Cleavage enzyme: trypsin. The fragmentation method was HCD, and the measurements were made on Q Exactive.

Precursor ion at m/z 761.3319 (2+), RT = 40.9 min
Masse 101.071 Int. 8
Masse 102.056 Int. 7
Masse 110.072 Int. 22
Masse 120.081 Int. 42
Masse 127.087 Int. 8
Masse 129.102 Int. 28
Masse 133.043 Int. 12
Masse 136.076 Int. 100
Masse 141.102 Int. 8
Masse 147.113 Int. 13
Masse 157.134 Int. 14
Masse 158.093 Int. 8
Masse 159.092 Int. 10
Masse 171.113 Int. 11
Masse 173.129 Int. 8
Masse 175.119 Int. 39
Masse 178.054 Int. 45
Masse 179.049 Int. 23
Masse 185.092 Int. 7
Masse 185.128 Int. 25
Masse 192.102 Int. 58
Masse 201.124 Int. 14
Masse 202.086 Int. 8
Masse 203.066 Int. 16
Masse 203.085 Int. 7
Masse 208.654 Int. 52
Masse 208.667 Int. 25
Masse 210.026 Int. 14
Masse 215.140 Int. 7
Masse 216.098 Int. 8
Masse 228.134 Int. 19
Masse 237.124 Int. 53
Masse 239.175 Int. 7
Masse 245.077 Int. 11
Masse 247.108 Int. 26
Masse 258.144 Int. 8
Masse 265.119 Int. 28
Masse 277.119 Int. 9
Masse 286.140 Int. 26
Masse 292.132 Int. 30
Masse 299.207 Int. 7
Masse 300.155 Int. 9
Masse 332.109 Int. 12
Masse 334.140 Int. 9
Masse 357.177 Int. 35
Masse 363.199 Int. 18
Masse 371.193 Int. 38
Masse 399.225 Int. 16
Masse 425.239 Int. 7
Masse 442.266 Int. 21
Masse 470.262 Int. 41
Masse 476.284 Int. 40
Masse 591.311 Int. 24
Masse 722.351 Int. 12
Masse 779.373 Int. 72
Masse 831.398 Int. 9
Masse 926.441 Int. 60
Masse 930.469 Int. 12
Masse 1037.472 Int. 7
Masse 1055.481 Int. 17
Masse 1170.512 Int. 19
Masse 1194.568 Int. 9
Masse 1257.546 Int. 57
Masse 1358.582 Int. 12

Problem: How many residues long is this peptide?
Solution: Number of residues: 13.

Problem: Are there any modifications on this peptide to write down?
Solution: None to report.

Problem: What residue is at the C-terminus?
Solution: It is arginine (R).

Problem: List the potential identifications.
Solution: YTSDEFGMDISTR (firm, 99%)

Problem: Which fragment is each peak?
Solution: Imm-E at 102.06, Imm-F at 120.08, Imm-Y at 136.08, y1-17 at 158.09, internal IS-28 at 173.13, y1 at 175.12, internal IS at 201.12, internal SD at 203.07, a2 at 237.12, internal DE at 245.08, b2-18 at 247.11, b2 at 265.12, internal EF at 277.12, internal SDE at 332.11, b3-18 at 334.14, y3 at 363.20, y4 at 476.28, y5 at 591.31, y6 at 722.35, y7 at 779.37, y8 at 926.44, y9-18 at 1037.47, y9 at 1055.48, y10 at 1170.51, y11 at 1257.55, y12 at 1358.58

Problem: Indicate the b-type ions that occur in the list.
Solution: b2.

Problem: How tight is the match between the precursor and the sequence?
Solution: With a calculated m/z of 761.3299, the error comes to +2.6 ppm.

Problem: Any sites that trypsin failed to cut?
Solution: Missed cleavages: none.

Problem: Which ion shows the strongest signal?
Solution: m/z 136.076, ion Imm-Y, the immonium ion of tyrosine.